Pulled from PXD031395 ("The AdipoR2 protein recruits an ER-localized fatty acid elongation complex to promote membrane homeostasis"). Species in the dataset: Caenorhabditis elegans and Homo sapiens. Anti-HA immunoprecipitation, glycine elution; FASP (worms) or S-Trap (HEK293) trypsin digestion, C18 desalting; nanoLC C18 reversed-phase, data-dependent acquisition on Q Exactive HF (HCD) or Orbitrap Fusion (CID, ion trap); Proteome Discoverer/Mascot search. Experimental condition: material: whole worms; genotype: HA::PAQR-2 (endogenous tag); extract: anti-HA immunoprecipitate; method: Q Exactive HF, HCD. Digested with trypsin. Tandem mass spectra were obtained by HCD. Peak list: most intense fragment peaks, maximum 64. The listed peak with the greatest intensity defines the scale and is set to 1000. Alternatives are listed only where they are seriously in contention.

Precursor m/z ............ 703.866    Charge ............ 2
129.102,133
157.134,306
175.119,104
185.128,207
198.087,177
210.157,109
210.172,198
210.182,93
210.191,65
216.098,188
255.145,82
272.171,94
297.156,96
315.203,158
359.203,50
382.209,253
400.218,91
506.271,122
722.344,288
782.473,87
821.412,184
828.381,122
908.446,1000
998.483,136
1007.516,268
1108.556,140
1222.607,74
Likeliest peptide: ALNTVSVSEFSPR
ID confidence: 99%
Calculated mass: 1405.7201 Da
Cleavages seen: 10 of 12
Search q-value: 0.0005
Protein: Complex I-B14.7 (nduf-11, Q17512)
Position in protein: 197-209
Explained peaks: {"908.446": "y8+", "157.134": "a2+", "722.344": "y6+", "1007.516": "y9+", "382.209": "b4-H2O+", "185.128": "b2+", "216.098": "internal-NT", "821.412": "y7+", "198.087": "internal-NT-H2O", "1108.556": "y10+", "506.271": "y4+", "175.119": "y1+", "272.171": "y2+", "400.218": "b4+", "255.145": "y2-NH3+", "1222.607": "y11+", "359.203": "y3+"}
Likely interfering peptide: RLDGEQEIGVETPIGTVPAK (3+, m/z 703.71): y3+ 315.203, y8+ 782.473, b7+ 828.381, b9+ 998.483